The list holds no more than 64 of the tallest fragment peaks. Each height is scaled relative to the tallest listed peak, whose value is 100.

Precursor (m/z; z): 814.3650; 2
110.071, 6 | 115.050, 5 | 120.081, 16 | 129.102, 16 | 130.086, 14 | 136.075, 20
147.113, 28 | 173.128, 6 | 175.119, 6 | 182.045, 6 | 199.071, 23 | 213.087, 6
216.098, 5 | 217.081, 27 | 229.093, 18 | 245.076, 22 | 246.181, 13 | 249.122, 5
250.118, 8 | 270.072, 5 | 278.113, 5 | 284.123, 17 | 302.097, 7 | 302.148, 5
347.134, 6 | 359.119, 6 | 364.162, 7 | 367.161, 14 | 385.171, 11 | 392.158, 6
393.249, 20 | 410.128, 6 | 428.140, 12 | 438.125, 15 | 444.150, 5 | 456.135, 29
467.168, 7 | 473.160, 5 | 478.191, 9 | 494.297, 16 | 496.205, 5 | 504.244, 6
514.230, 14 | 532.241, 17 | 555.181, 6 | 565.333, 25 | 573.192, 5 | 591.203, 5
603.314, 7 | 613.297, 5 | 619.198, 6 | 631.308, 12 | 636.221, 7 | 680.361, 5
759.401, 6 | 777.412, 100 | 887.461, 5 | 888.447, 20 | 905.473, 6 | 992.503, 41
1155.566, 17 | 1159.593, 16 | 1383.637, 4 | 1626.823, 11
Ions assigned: 147.113 y1 +K, 246.181 y2 +V, 393.249 y3 +F, 494.297 y4 +T, 565.333 y5 +A, 680.361 y6 +D, 777.412 y7 +P, 905.473 y8 +Q, 992.503 y9 +S, 1155.566 y10 +Y, 245.076 b2 +N[Deamidated]E, 302.097 b3 +G, 359.119 b4 +G, 473.160 b5 +N, 636.221 b6 +Y, 129.102 y1-H2O, 130.086 y1-NH3, 759.401 y7-H2O, 887.461 y8-H2O, 888.447 y8-NH3, 456.135 b5-NH3, 619.198 b6-NH3, 217.081 a2, 115.050 internal-GG, 213.087 internal-PD, 216.098 internal-SQ, 229.093 internal-GGN, 249.122 internal-TF, 250.118 internal-NY-CO, 278.113 internal-NY, 284.123 internal-PDA, 385.171 internal-PDAT, 392.158 internal-GGNY, 532.241 internal-PDATF, 631.308 internal-PDATFV, 120.081 imm F, 136.075 imm Y
ID: N[Deamidated]EGGNYSQPDATFVK (confidence 0.95)
Modified residues: deamidation on N1; Formula: C70H102N18O27; Theoretical neutral mass: 1626.7162 Da; Precursor error: -0.5 ppm; Measured neutral mass: 1626.715 Da; Residues the ladder does not order: N1-E2

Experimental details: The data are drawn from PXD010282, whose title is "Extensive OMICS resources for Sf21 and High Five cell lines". The study's record names Spodoptera frugiperda and Trichoplusia ni. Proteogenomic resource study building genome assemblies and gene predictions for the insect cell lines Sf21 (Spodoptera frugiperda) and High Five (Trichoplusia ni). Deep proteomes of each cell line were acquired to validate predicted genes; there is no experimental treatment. Sample conditions: strain: Sf21; material: cells; extract: tryptic peptides, high pH reversed-phase prefractionated; method: MaxQuant Andromeda peak list, HCD FTMS. The proteins underwent trypsin digestion. Fragment m/z values are singly charged equivalents where a charge could be assigned, and as recorded otherwise.